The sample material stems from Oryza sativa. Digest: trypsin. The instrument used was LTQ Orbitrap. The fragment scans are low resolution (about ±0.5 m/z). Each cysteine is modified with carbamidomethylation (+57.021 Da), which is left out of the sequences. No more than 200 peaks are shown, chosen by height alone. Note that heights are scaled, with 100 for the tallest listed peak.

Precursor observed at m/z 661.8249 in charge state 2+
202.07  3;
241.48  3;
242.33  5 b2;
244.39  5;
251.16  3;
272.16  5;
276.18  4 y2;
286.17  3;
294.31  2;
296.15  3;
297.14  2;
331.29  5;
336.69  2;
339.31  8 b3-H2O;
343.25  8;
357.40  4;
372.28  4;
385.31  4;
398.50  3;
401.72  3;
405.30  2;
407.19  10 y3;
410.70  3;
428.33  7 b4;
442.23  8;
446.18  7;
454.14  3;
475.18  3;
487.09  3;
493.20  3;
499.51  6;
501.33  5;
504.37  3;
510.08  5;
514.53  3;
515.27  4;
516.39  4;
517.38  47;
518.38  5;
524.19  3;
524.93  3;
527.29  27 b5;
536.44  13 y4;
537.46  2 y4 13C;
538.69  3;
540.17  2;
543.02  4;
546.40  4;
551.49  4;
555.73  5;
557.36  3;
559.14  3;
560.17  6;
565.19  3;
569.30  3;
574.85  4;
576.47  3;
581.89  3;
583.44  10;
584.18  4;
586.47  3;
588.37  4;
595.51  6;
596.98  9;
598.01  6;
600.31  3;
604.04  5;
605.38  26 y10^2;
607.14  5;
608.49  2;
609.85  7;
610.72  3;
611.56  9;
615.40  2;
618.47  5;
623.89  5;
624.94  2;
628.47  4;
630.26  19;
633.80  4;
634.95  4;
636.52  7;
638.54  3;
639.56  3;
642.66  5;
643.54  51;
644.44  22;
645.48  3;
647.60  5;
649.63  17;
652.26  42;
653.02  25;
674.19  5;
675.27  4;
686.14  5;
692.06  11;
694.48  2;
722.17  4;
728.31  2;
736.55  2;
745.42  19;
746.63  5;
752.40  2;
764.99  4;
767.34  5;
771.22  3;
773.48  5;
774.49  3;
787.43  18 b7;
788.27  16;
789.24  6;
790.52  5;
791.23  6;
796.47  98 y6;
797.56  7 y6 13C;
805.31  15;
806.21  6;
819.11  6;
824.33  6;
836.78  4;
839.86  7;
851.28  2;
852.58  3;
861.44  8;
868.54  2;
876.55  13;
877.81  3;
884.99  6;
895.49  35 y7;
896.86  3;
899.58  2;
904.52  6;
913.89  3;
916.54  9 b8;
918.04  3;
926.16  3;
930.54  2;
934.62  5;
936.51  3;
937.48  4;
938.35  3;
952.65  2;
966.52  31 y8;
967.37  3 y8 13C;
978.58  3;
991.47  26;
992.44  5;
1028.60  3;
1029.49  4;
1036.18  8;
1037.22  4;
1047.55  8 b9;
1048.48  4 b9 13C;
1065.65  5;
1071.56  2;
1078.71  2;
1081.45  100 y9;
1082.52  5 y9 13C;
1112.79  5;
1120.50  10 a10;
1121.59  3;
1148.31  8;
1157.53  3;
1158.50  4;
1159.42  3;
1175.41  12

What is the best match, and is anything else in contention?
  LKDAVMEEMTR, probability 99%

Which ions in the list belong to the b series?
b2, b4, b5, b7, b8 and b9.

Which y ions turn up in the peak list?
y2, y3, y4, y6, y7, y8, y9 and y10.

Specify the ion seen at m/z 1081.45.
That's y9 at m/z 1081.45, in other words the last 9 residues (DAVMEEMTR), charge 1+.

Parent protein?
Eukaryotic translation initiation factor 5B (OsJ_19759, B9FJ04), residues 1025 to 1035 (not unique: other genes encoding it, 2).